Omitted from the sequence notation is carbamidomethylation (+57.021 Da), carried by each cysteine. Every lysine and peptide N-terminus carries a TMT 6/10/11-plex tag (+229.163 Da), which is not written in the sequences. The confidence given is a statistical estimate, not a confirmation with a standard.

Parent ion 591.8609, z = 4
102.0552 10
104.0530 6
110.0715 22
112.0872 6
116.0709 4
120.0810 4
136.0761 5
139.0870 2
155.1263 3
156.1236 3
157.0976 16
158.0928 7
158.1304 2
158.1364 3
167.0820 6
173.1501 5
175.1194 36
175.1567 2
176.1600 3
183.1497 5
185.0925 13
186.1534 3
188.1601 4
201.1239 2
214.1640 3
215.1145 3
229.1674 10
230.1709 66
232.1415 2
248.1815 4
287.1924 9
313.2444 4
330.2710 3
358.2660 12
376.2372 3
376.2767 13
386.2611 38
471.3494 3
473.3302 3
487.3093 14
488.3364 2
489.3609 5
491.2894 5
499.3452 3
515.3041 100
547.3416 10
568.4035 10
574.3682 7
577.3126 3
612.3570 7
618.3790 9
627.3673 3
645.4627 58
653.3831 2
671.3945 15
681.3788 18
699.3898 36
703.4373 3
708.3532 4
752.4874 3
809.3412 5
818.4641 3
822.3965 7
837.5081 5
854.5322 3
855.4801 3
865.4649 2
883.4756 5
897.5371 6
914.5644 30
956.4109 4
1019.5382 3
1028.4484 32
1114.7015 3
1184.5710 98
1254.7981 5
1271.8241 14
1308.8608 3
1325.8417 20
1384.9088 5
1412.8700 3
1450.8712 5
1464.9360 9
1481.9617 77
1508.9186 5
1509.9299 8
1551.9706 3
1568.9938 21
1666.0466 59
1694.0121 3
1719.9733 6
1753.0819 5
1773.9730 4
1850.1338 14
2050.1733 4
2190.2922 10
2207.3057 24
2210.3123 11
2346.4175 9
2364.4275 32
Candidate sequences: {"GVEPSPSPIKPGDIKR": "99%"}
Calculated monoisotopic mass: 2363.4145 Da | Mass error: -0.0 ppm | Explained intensity: 64% | Cleavages seen: 12 of 15 | Protein: Ubiquitin recognition factor in ER-associated degradation protein 1 (UFD1, Q92890) | Order not fixed by the main ion series: P11-D13, I14-K15
Ions assigned:
* 102.0552 = imm. E
* 112.0872 = imm. R-NH3
* 157.0976 = internal PS-CO
* 158.0928 = y1-NH3
* 167.0820 = internal PS-H2O
* 175.1194 = y1
* 185.0925 = internal PS
* 230.1709 = whole tag
* 287.1924 = b1
* 358.2660 = a2
* 386.2611 = b2
* 471.3494 = internal IK
* 487.3093 = a3
* 515.3041 = b3
* 568.4035 = internal PIK
* 612.3570 = b4
* 627.3673 = internal KPGD
* 645.4627 = y3
* 671.3945 = a5
* 681.3788 = b5-H2O
* 699.3898 = b5
* 752.4874 = internal PSPIK
* 837.5081 = internal PIKPGD
* 855.4801 = a7
* 865.4649 = b7-H2O
* 883.4756 = b7
* 897.5371 = y6-NH3
* 914.5644 = y6
* 1254.7981 = y7-NH3
* 1271.8241 = y7
* 1384.9088 = y8
* 1450.8712 = b10
* 1464.9360 = y9-NH3
* 1481.9617 = y9
* 1551.9706 = y10-NH3
* 1568.9938 = y10
* 1666.0466 = y11
* 1719.9733 = b13
* 1753.0819 = y12
* 1850.1338 = y13
* 2364.4275 = precursor

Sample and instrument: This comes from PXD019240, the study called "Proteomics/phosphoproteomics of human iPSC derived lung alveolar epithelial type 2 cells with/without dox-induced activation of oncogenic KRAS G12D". The sample was obtained from Homo sapiens. Recorded for this sample: strain: iPSC line with NKX2-1 GFP and SFTPC tdTomato reporters; material: iPSC-derived alveolar epithelial type 2 cells; genotype: doxycycline-inducible KRAS G12D in AAVS1; extract: whole proteome; tmt mix: doxycycline vs vehicle. The digestion used trypsin. Data acquired on Q Exactive HF-X. Charge deconvolution was applied to those fragments whose charge was readable.